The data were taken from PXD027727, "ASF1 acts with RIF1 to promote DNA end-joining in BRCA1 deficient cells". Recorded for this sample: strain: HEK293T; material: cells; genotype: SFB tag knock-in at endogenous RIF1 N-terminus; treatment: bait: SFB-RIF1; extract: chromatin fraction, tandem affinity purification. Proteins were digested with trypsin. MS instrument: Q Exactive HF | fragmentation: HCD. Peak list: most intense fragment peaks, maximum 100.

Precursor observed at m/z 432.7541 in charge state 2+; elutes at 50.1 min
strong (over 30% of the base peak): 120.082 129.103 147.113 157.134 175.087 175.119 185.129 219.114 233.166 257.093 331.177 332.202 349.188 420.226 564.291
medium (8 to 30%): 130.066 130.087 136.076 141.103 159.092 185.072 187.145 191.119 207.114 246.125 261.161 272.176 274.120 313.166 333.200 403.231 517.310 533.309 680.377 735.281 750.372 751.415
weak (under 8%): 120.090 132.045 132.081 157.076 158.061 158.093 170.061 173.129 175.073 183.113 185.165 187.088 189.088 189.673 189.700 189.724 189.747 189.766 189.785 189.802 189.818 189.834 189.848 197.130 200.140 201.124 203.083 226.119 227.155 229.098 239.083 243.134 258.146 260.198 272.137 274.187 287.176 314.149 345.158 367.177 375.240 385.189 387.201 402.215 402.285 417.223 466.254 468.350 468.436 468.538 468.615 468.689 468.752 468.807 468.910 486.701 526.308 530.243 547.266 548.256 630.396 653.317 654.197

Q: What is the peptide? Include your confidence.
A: IAFIAW[Oxidation]K (prob. 90%)

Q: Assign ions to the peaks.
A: 120.08 [imm F], 129.10 [y1-H2O+], 130.09 [y1-NH3+], 147.11 [y1+], 157.13 [a2+], 159.09 [imm W], 185.13 [b2+], 331.18 [y2-H2O+], 332.20 [b3+], 349.19 [y2+], 402.22 [y3-H2O+], 420.23 [y3+], 533.31 [y4+], 680.38 [y5+], 751.42 [y6+]

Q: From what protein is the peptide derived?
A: Telomere-associated protein RIF1 (RIF1, Q5UIP0), residues 292 to 298.

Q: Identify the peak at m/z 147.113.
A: The ion y1+ accounts for m/z 147.113: the last residue (K), charge 1+.

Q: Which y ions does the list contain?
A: y1, y2, y3, y4, y5 and y6.

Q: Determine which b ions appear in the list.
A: b2 and b3.